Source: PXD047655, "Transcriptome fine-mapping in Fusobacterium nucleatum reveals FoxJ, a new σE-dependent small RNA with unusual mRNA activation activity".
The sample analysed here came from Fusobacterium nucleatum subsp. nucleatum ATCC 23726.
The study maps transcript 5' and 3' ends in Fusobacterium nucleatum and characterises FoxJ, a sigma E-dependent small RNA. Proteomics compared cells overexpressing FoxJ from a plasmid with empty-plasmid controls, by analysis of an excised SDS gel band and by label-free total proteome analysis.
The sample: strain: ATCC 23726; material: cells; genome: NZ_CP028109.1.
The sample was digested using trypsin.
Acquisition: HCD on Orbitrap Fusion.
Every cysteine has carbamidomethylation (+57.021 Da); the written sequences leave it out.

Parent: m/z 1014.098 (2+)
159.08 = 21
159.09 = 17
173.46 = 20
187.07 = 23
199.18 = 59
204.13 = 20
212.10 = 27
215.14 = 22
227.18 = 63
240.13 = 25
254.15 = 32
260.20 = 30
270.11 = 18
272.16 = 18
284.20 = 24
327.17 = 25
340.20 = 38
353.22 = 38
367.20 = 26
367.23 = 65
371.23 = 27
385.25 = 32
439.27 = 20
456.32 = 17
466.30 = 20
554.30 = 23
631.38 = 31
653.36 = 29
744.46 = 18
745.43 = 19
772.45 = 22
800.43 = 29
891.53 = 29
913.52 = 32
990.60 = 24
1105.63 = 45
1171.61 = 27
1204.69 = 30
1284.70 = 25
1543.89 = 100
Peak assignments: 260.20 = y2, 631.38 = y6, 744.46 = y7, 891.53 = y8, 990.60 = y9, 1105.63 = y10, 1204.69 = y11, 1543.89 = y14, 772.45 = y14++, 227.18 = b2, 284.20 = b3, 385.25 = b4, 367.23 = b4-H2O, 466.30 = b5-H2O, 199.18 = a2, 159.08 = internal-GT, 212.10 = internal-PN, 254.15 = internal-LGT-H2O, 272.16 = internal-LGT, 340.20 = internal-PNK, 371.23 = internal-LGTV, 439.27 = internal-VPNK, 554.30 = internal-PNKVD, 653.36 = internal-PNKVDV
Matches:
1. ILGTVPNKVDVFLSGNIIK | very strong
Calculated mass: 2026.1827 Da | Intensity explained: 68% | Bond coverage: 11 of 18 | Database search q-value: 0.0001 | Order not fixed by the main ion series: P6-K8, S14-I17, I18-K19